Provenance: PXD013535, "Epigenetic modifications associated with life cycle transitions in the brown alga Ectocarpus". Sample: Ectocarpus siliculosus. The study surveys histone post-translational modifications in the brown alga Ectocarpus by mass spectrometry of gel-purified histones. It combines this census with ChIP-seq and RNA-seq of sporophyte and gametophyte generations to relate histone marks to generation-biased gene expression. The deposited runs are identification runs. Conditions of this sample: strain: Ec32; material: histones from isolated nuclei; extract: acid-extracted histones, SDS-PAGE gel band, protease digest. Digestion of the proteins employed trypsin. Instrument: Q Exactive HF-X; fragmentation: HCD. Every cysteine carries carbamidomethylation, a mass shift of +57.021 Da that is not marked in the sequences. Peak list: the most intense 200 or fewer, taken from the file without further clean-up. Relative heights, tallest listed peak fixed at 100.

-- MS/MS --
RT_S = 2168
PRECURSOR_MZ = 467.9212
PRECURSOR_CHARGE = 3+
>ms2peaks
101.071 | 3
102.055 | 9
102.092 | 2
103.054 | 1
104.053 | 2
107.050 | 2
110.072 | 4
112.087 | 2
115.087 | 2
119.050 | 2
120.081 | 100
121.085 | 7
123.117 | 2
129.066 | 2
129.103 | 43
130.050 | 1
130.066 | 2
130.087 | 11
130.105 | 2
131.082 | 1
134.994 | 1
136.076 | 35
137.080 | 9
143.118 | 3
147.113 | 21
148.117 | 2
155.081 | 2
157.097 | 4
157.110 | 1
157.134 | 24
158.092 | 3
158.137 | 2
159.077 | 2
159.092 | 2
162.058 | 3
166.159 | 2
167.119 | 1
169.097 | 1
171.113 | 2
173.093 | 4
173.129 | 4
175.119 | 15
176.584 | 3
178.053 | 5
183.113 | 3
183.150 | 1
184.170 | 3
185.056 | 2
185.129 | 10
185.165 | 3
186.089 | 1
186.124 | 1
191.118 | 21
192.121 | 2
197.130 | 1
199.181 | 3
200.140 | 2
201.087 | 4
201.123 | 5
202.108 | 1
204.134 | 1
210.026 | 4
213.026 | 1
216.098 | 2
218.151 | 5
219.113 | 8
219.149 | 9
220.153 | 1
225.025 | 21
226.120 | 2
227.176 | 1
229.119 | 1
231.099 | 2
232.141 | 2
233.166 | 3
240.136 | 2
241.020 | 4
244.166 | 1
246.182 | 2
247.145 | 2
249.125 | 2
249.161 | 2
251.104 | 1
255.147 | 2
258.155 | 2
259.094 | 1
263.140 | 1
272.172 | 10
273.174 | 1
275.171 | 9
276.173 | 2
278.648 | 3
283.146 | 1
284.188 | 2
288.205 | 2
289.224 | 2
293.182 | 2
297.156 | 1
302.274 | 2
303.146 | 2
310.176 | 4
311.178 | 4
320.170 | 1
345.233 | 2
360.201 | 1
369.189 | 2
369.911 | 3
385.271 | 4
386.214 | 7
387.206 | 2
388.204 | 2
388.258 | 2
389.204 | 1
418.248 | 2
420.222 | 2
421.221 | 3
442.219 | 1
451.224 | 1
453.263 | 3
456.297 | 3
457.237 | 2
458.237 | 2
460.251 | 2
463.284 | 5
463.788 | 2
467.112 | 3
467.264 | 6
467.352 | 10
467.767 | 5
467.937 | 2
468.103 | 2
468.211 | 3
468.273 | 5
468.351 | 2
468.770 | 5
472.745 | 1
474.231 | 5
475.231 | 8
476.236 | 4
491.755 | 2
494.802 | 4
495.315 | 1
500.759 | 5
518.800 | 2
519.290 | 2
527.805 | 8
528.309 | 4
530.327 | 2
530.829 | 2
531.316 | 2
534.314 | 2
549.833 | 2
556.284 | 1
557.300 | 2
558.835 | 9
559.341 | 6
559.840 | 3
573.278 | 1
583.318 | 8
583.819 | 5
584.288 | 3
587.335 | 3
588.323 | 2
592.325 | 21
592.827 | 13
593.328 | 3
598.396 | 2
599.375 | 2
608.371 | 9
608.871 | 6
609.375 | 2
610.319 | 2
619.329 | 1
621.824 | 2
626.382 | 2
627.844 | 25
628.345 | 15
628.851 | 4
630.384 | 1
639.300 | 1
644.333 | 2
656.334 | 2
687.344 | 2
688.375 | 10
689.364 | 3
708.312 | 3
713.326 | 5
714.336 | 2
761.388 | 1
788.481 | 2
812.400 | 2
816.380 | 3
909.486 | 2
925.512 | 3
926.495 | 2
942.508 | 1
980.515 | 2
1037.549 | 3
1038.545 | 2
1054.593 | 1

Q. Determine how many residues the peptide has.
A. 13 residues long.

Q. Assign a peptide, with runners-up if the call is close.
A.
1) FAEENGRPLIGAK - confident

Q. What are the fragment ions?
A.
147.11  y1
218.15  y2
275.17  y3
388.26  y4
598.40  y6
463.28  y9^2
1054.59  y10
527.81  y10^2
592.33  y11^2
627.84  y12^2
219.11  b2
129.10  y1-H2O
130.09  y1-NH3
200.14  y2-H2O
201.12  y2-NH3
518.80  y10-H2O^2
519.29  y10-NH3^2
583.32  y11-H2O^2
191.12  a2
102.06  Imm-E
112.09  Imm-R-NH3
120.08  Imm-F
121.09  Imm-F+i
148.12  y1+i
192.12  a2+i
276.17  y3+i
463.79  y9^2+i
528.31  y10^2+i
583.82  y11-H2O^2+i
592.83  y11^2+i
593.33  y11^2+2i
628.35  y12^2+i
628.85  y12^2+2i

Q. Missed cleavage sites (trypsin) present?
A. Zero.

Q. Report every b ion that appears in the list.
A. b2.

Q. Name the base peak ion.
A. That's Imm-F at m/z 120.081, in other words the immonium ion of phenylalanine.